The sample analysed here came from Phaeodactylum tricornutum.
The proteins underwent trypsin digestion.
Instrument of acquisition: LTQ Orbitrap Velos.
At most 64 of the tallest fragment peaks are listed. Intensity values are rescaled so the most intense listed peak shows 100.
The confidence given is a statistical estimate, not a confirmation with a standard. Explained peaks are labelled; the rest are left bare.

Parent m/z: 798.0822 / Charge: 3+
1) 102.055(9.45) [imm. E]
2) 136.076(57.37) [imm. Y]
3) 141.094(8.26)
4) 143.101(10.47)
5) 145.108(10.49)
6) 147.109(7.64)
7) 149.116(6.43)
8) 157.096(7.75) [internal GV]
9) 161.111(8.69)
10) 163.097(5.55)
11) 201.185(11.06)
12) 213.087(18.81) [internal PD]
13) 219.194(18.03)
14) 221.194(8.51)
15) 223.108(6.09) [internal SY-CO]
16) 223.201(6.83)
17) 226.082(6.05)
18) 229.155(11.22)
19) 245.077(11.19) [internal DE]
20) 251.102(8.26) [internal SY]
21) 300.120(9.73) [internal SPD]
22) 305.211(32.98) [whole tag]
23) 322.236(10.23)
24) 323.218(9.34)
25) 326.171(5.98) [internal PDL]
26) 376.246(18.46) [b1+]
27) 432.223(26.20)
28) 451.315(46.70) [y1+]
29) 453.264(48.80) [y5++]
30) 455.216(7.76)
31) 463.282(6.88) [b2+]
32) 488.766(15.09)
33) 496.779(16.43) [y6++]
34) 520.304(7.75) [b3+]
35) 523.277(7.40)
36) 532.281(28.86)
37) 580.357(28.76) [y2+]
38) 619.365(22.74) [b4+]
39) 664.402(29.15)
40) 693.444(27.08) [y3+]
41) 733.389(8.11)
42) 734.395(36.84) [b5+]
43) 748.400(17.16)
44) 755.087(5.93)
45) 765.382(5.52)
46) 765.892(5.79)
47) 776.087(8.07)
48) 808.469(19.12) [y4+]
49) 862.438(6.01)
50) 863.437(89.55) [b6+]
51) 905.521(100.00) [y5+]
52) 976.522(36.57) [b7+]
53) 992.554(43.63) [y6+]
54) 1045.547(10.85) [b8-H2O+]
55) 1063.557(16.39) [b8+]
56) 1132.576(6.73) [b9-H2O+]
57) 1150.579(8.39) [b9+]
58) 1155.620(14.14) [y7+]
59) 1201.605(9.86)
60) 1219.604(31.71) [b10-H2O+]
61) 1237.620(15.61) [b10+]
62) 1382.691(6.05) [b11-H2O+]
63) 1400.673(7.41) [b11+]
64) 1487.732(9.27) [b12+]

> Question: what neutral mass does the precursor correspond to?
Take the m/z, subtract 1.00728, multiply what remains by 3, and you get 2391.225 Da.

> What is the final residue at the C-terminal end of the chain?
It is lysine (K).

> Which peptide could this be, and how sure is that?
[iTRAQ8plex]-ASGVDELSSSYSPDLEK[iTRAQ8plex]
Estimated probability: 99%
Also possible: none

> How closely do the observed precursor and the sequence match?
Theoretical m/z = 798.0828, thus error = -0.8 ppm.